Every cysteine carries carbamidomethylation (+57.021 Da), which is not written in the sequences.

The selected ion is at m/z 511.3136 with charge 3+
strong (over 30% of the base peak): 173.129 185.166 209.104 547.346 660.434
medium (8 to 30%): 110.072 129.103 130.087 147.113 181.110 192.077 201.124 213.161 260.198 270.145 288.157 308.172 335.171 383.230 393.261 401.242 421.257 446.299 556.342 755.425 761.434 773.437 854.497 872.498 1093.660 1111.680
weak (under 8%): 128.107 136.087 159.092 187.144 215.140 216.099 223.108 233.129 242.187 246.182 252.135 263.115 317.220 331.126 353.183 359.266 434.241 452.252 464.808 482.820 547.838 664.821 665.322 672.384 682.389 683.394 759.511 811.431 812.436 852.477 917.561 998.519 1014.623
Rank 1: LVAHPPGTVITSVIK [99%]
Calculated mass: 1530.9134 Da; Error: +3.7 ppm; Matched intensity: 80%; Organism: Homo sapiens; Observed mass: 1530.919 Da; Order not shown by the fragments: L1-V2, A3-H4
Annotation:
* 110.072 = imm H
* 129.103 = y1-H2O
* 130.087 = y1-NH3
* 147.113 = y1
* 173.129 = int(TV-CO)
* 181.110 = int(AH-CO)
* 185.166 = a2
* 201.124 = int(TV)
* 209.104 = int(AH)
* 213.161 = b2
* 215.140 = y4-NH3++
* 242.187 = y2-H2O
* 252.135 = int(PPG)
* 260.198 = y2
* 270.145 = int(TSV-H2O)
* 288.157 = int(TSV)
* 308.172 = int(VAH)
* 353.183 = int(PPGT)
* 359.266 = y3
* 393.261 = a4
* 401.242 = int(VITS)
* 421.257 = b4
* 446.299 = y4
* 452.252 = int(PPGTV)
* 547.346 = y5
* 556.342 = y11++
* 660.434 = y6
* 672.384 = b7
* 755.425 = b8-H2O
* 773.437 = b8
* 854.497 = b9-H2O
* 872.498 = b9
* 917.561 = y9
* 1014.623 = y10
* 1093.660 = y11-H2O
* 1111.680 = y11

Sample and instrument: Sample organism: Homo sapiens. These are HCD spectra.